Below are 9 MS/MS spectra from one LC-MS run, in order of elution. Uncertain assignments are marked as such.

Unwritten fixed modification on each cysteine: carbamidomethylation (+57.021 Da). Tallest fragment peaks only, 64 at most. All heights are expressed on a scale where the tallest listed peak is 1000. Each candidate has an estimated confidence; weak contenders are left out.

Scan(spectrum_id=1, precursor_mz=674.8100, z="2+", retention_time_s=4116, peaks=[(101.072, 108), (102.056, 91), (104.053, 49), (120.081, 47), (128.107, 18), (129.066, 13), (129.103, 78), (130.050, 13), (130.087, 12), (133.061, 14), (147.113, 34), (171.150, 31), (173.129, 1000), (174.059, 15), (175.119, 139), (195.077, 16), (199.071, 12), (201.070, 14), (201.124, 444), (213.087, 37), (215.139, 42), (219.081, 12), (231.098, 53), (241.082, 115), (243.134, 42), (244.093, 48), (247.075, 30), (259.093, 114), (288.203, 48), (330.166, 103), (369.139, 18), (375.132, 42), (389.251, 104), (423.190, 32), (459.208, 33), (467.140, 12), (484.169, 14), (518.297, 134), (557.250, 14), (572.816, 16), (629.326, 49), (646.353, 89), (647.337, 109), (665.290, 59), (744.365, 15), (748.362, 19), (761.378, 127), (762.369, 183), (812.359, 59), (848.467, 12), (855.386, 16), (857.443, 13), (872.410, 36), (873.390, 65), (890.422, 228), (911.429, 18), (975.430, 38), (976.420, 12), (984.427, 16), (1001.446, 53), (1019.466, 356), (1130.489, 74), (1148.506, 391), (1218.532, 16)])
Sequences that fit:
* SLEEQ(deam)DQETLR (tentative, 50%)
* SLEEQDQ(deam)ETLR (doubtful, 35%)
The site of the modification is ambiguous.
Matched peaks, assuming the first:
101.072,immonium Q
102.056,immonium E
173.129,a2
175.119,y1
201.124,b2
213.087,internal ET-H2O
215.139,internal TL
231.098,internal ET
241.082,internal EE-H2O
243.134,internal LE
244.093,internal DQ
259.093,internal EE
288.203,y2
330.166,b3
389.251,y3
459.208,b4
518.297,y4
629.326,y5-NH3
646.353,y5
761.378,y6
872.410,y7-H2O
873.390,y7-NH3
890.422,y7
1001.446,y8-H2O
1019.466,y8
1130.489,y9-H2O
1148.506,y9

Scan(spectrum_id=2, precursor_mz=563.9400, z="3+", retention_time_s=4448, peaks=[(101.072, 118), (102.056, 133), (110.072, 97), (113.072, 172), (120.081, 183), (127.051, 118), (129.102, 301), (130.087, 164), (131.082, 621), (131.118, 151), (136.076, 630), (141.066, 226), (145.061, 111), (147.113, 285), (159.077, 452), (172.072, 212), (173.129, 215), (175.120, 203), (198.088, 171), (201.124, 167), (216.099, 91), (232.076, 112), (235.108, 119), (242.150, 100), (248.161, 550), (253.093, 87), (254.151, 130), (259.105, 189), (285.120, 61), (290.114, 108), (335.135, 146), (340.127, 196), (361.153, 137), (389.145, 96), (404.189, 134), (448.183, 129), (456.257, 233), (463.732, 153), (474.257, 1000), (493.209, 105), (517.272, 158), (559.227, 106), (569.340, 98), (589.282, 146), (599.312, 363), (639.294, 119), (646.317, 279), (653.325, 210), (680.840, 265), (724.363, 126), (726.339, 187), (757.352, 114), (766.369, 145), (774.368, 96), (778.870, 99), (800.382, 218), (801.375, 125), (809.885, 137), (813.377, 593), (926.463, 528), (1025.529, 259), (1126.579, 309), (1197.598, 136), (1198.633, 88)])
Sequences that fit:
* ASGNYATVISHN(deam)PETK (confident, 99%)
Matched peaks:
102.056,immonium E
110.072,immonium H
127.051,internal SG-H2O
129.102,y1-H2O
130.087,y1-NH3
131.082,a2
136.076,immonium Y
141.066,b2-H2O
145.061,internal SG
147.113,y1
159.077,b2
172.072,internal GN
173.129,internal TV-CO
198.088,b3-H2O
201.124,internal TV
216.099,b3
235.108,internal YA
248.161,y2
253.093,internal HN(deam)
259.105,internal SGN
335.135,internal GNY
340.127,internal SHN(deam)
463.732,y8++
474.257,y4
493.209,b5
589.282,y5
599.312,y11++
680.840,y12++
726.339,y6
766.369,y14++
801.375,y15-NH3++
809.885,y15++
813.377,y7
926.463,y8
1025.529,y9
1126.579,y10
1197.598,y11

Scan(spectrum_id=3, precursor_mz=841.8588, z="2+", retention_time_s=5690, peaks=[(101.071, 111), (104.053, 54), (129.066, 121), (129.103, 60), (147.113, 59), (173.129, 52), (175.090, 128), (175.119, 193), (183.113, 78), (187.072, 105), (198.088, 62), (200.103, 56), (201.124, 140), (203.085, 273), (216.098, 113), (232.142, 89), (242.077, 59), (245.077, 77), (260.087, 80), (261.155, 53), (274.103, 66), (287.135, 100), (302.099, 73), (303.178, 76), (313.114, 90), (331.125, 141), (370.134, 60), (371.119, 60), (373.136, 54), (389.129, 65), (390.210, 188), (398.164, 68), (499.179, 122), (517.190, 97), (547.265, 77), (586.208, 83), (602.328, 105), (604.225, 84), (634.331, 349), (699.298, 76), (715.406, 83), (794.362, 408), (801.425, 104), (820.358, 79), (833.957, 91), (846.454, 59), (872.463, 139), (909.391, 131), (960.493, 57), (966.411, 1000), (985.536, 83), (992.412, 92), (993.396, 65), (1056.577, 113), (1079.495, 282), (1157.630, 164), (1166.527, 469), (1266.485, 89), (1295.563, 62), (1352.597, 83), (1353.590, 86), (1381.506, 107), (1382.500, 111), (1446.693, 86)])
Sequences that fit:
* AGSDGESIGN(deam)CPFSQR (confident, 99%)
Matched peaks:
101.071,a2
129.066,b2
173.129,internal SI-CO
175.119,y1
183.113,internal SI-H2O
187.072,internal GE
198.088,b3-H2O
201.124,internal SI
216.098,b3
242.077,internal GSD-H2O
260.087,internal GSD
274.103,internal GES
302.099,internal DGE
303.178,y2
313.114,b4-H2O
331.125,b4
370.134,b5-H2O
389.129,internal SDGE
390.210,y3
499.179,b6-H2O
517.190,b6
586.208,b7-H2O
604.225,b7
634.331,y5
699.298,b8-H2O
794.362,y6
909.391,y7
966.411,y8
1079.495,y9
1166.527,y10
1295.563,y11
1352.597,y12
1353.590,y12 isotope

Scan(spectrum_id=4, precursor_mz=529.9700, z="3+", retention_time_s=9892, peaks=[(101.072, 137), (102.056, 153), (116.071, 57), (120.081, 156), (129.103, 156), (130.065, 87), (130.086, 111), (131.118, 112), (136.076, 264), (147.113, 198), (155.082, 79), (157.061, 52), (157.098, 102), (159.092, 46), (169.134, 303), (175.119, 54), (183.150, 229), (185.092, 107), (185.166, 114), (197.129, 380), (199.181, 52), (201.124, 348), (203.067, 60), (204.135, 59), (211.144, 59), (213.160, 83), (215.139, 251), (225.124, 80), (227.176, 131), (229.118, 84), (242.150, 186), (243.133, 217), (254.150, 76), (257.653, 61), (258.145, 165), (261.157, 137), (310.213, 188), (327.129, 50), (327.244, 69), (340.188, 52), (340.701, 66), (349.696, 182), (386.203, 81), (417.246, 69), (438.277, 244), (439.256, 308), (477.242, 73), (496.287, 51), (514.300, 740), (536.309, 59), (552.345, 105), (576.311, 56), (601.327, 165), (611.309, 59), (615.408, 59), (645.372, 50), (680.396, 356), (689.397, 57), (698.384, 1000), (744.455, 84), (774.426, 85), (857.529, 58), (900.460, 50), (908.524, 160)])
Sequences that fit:
* LQ(deam)PVLQPLPSPGVGGK (fairly confident, 85%)
* anything else (doubtful, 15%)
Matched peaks:
101.072,immonium Q
129.103,y1-H2O
130.086,y1-NH3
147.113,y1
155.082,internal PG
157.098,internal GV
169.134,internal PV-CO
183.150,internal PL-CO
185.092,internal PS
185.166,internal VL-CO
197.129,internal PV
204.135,y2
211.144,internal PL
213.160,internal VL
215.139,a2
225.124,b2-H2O
242.150,internal LQ
243.133,b2
254.150,internal PGV
257.653,y6++
261.157,y3
310.213,internal PVL
340.188,b3
349.696,y8++
417.246,y5
439.256,b4
514.300,y6
552.345,b5
601.327,y7
680.396,b6
698.384,y8
908.524,y10

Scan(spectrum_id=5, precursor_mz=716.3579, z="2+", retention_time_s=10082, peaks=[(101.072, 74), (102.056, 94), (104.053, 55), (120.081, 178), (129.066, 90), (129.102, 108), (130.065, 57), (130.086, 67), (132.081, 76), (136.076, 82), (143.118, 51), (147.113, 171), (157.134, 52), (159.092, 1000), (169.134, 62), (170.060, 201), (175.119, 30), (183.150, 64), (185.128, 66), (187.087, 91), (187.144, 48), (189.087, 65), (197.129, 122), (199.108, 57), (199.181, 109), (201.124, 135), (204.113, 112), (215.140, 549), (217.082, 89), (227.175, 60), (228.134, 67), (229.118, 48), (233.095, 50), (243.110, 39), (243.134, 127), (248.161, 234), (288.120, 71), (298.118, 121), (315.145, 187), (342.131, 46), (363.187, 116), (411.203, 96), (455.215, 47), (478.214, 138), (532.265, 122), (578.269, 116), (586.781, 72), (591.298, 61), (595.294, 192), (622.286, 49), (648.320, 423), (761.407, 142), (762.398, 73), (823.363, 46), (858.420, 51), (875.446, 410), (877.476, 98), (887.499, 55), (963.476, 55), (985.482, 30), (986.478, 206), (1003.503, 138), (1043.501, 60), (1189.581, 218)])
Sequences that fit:
* Q(deam)IWQNLGLDDTK (confident, 99%)
Matched peaks:
101.072,immonium Q
102.056,a1
129.102,y1-H2O
130.086,y1-NH3
147.113,y1
159.092,immonium W
189.087,internal DT-CO
201.124,internal LD-CO
215.140,a2
217.082,internal DT
228.134,internal NL
229.118,internal LD
243.110,internal QN
243.134,b2
248.161,y2
315.145,internal WQ
363.187,y3
411.203,b3-H2O
478.214,y4
586.781,y10-NH3++
591.298,y5
595.294,y10++
648.320,y6
761.407,y7
858.420,y8-NH3
875.446,y8
986.478,y9-NH3
1003.503,y9
1189.581,y10

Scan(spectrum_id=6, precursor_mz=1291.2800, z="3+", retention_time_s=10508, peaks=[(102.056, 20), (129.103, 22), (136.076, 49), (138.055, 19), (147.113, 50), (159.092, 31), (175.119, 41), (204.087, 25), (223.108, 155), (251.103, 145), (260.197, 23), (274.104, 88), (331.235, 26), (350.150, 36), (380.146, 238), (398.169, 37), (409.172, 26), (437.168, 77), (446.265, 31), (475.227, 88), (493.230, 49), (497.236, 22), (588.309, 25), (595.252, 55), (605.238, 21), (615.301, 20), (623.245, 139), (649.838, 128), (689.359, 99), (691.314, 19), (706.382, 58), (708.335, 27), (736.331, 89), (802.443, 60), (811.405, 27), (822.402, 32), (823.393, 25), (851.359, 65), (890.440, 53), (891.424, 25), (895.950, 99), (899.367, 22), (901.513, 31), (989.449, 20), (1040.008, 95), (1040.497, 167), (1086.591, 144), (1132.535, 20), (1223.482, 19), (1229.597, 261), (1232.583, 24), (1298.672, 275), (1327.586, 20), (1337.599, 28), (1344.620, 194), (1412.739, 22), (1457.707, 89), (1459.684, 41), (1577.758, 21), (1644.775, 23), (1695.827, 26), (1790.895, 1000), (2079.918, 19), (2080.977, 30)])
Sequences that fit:
* VALDFENEMATAASSSSLEKSYELPDGQVITIGNER (fairly confident, 90%)
Matched peaks:
102.056,immonium E
136.076,immonium Y
175.119,y1
223.108,internal SY-CO
251.103,internal SY
380.146,internal SYE
398.169,internal PDGQ
475.227,y4
493.230,internal SYEL
497.236,internal PDGQV
588.309,y5
649.838,y12++
689.359,y6
706.382,y13++
802.443,y7
895.950,y16++
901.513,y8
1086.591,y10
1298.672,y12
1790.895,y16

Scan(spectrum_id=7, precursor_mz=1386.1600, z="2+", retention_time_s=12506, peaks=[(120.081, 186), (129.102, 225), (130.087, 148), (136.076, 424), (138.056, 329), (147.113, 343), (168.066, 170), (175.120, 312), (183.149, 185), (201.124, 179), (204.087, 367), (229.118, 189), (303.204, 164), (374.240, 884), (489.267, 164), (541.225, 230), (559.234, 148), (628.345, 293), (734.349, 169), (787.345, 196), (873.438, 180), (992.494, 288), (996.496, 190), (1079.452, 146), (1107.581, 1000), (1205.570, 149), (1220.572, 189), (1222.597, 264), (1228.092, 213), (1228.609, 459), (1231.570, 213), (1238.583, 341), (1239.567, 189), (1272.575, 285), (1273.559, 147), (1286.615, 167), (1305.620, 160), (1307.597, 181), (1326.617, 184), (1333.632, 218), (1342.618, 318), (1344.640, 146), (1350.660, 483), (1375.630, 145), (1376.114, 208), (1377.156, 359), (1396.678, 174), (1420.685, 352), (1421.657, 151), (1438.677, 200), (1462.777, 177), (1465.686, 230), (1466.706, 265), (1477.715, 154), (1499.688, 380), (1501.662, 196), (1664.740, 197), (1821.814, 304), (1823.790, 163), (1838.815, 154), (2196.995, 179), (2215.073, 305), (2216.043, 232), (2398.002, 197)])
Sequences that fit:
* AEDGSVIDYELIDQDARDLYDAGVK picked at isotope +1 (fairly confident, 90%)
Matched peaks:
129.102,y1-H2O
130.087,y1-NH3
136.076,immonium Y
147.113,y1
303.204,y3
374.240,y4
489.267,y5
541.225,b6-H2O
559.234,b6
787.345,b8
992.494,y17++
1079.452,b10
1107.581,y10
1205.570,y11-NH3
1222.597,y11
1228.092,y22++
1305.620,b12
1333.632,y12-NH3
1350.660,y12
1377.156,prec-NH3++
1465.686,y13

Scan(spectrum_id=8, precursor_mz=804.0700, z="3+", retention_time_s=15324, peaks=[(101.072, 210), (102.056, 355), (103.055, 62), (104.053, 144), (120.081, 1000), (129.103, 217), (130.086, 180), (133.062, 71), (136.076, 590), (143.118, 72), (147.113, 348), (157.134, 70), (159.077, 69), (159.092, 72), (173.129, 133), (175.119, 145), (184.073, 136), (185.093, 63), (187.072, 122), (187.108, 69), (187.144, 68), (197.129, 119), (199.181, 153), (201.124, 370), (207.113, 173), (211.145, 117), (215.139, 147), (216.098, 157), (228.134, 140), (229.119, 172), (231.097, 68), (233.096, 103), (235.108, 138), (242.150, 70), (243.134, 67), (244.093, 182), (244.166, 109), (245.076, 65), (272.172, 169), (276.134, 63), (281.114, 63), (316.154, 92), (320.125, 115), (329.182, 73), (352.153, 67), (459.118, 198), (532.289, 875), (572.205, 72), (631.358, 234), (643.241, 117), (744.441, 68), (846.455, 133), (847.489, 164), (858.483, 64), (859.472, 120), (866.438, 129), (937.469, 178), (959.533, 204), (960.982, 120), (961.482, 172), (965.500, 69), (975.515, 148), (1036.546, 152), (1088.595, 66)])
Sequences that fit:
* FDGALN(deam)VDLTEFQTNLVPYPR (tentative, 45%)
* FDGALNVDLTEFQ(deam)TNLVPYPR (doubtful, 30%)
* FDGALNVDLTEFQTNLVPYPR picked at isotope +1 (doubtful, 10%)
Matched peaks, assuming the first:
101.072,immonium Q
102.056,immonium E
120.081,immonium F
136.076,immonium Y
175.119,y1
235.108,a2
242.150,internal GAL
244.093,internal DGA
272.172,y2
320.125,b3
329.182,internal TNL
532.289,y4
631.358,y5
744.441,y6
858.483,y7
959.533,y8

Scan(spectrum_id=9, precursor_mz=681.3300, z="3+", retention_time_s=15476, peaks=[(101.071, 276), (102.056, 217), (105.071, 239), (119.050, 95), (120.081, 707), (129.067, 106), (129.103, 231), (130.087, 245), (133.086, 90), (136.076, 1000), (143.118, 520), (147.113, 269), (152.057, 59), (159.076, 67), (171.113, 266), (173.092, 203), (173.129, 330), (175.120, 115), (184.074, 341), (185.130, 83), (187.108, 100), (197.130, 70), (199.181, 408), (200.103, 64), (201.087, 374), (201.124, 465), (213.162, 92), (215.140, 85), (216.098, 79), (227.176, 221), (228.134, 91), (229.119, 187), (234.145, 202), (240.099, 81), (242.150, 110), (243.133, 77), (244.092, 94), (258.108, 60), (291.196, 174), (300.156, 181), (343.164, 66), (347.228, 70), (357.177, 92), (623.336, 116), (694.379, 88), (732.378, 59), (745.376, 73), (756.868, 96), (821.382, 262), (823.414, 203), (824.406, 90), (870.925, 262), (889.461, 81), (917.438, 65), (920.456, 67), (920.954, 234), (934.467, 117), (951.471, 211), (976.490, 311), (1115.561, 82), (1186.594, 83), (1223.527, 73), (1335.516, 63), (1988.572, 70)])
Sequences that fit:
* GIVDQSQQ(deam)AYQEAFEISK (doubtful, 30%)
* GIVDQSQ(deam)QAYQEAFEISK (doubtful, 25%)
* GIVDQ(deam)SQQAYQEAFEISK (doubtful, 20%)
* GIVDQSQQAYQEAFEISK picked at isotope +1 (doubtful, 15%)
Matched peaks, assuming the first:
101.071,immonium Q
102.056,immonium E
120.081,immonium F
129.103,y1-H2O
130.087,y1-NH3
136.076,immonium Y
143.118,a2
147.113,y1
171.113,b2
234.145,y2
343.164,internal VDQ
347.228,y3
623.336,y5
694.379,y6
823.414,y7
934.467,y8-NH3
951.471,y8

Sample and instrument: The biological source of the sample is Homo sapiens. Sample conditions: material: cells; extract: HLA class I bound peptides (immunoprecipitation); fraction: SCX fraction 1. Frag. method: HCD.